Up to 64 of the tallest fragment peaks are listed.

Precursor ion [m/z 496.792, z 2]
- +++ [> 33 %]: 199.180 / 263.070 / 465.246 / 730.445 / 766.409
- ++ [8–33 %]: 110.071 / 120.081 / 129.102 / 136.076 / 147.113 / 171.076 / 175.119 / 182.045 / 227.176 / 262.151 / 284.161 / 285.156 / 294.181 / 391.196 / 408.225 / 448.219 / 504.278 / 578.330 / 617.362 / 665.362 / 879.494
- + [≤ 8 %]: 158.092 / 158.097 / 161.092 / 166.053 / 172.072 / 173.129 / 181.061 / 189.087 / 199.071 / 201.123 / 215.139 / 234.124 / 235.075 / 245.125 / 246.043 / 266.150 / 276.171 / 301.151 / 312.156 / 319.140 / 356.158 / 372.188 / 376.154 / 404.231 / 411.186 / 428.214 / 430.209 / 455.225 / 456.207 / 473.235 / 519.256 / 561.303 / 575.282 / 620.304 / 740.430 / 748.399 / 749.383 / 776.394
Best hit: IITSLGNFK
Confidence: near certain, 99%
Chemical formula: C46H77N11O13; Theoretical neutral mass: 991.5702 Da; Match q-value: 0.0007; Source protein: Tyrosinase copper-binding domain-containing protein (O3P69_015327, A0AAW0T3R8); Position in protein: 656-664; Species: Scylla paramamosain; Observed mass: 991.569 Da; Residues the ladder does not order: none
Fragment ions: 199.180 is a2; 766.409 is y7; 465.246 is y4; 294.181 is y2; 665.362 is y6; 227.176 is b2; 578.330 is y5; 120.081 is imm F; 391.196 is y3-NH3; 408.225 is y3; 171.076 is int. TS-H2O; 448.219 is y4-NH3; 285.156 is int. LGN; 129.102 is y1-H2O; 879.494 is y8; 147.113 is y1; 748.399 is y7-H2O; 189.087 is int. TS; 749.383 is y7-NH3; 201.123 is int. SL; 215.139 is int. IT; 561.303 is y5-NH3; 172.072 is int. GN; 276.171 is y2-H2O; 173.129 is int. SL-CO; 319.140 is int. GNF; 372.188 is int. SLGN; 161.092 is int. TS-CO

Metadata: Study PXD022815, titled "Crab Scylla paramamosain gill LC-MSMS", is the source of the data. The biological material was derived from Scylla paramamosain. Digestion: trypsin. Fragmentation: HCD; instrument: Orbitrap Fusion Lumos.